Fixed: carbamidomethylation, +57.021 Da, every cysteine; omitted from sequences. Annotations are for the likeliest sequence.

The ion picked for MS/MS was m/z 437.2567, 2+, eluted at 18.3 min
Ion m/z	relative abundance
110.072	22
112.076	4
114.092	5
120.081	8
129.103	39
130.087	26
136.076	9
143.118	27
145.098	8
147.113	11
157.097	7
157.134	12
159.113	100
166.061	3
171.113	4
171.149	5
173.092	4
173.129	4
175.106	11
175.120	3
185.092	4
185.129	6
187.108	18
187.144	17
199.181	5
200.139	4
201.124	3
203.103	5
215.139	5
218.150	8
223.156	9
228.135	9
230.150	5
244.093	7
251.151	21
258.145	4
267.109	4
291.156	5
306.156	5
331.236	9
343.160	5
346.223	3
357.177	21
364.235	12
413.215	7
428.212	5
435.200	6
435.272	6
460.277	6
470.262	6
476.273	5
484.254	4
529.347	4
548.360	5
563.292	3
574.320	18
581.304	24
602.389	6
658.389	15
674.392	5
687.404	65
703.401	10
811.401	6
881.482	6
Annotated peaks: {"147.113": "y1 +K", "218.150": "y2 +A", "331.236": "y3 +L", "460.277": "y4 +E", "574.320": "y5 +N", "687.404": "y6 +L", "187.108": "b2 +SV", "129.103": "y1-18", "130.087": "y1-17", "200.139": "y2-18", "201.124": "y2-17", "159.113": "a2", "357.177": "internal LNE", "428.212": "internal NELA", "470.262": "internal LNEL"}
Leading candidate: SVLNELAK
How sure: 99%
Alternatives: none
Formula: C38H68N10O13; Precursor error: +2.4 ppm; Backbone bonds with an ion: 6 of 7; Protein: Chaperone protein ClpB (clpB, Q9KU18); Residues: 261-268; Species: Vibrio cholerae; Observed mass: 872.499 Da; Residues whose order the peaks leave open: S1-V2

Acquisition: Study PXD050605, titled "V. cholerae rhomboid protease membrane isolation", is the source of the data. Organism of origin: Vibrio cholerae O1 biovar El Tor str. N16961. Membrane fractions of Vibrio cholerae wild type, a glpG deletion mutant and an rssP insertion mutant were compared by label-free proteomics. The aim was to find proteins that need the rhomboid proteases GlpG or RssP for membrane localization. Sample conditions: strain: N16961; material: membrane fraction; fraction: gel band 10. The proteins were cleaved with trypsin. What were the spectra measured on? Orbitrap Fusion Lumos.